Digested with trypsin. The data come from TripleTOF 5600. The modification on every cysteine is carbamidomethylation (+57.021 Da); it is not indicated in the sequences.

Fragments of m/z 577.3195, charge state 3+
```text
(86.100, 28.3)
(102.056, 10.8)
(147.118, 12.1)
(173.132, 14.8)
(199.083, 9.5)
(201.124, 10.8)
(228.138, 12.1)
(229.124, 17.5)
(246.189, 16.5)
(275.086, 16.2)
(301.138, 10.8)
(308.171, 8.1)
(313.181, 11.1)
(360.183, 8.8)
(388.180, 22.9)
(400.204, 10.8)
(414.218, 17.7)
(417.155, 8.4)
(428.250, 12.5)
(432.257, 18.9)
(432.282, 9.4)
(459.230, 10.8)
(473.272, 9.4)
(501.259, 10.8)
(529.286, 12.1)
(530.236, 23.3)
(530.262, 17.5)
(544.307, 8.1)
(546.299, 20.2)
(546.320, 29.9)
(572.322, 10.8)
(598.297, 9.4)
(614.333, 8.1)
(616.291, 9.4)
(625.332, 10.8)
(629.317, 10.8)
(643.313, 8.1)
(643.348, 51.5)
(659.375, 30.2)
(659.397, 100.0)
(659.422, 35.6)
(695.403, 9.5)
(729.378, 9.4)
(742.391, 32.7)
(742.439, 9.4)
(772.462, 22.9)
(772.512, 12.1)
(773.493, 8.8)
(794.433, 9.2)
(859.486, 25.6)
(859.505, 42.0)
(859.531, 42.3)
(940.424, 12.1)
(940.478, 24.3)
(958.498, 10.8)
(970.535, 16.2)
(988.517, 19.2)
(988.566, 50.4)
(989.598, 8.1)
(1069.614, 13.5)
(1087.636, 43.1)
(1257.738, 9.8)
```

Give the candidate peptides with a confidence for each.
AAIGCGIVESILNWVK, 99%

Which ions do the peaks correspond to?
mz,ion
102.056,immonium E
428.250,SILN internal
432.257,y3
529.286,y4-NH3
530.236,b6
544.307,y9++
546.299,y4
643.313,b7
659.397,y5
729.378,y13-NH3++
742.391,b8
772.462,y6
794.433,y14++
859.505,y7
970.535,y8-H2O
1069.614,y9-H2O
1087.636,y9
1257.738,y11

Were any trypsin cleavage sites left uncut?
No missed sites.

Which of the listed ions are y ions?
y3, y4, y5, y6, y7, y9, y11 and y14.

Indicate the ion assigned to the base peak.
m/z 659.397 is y5: the last 5 residues (LNWVK), charge 1+.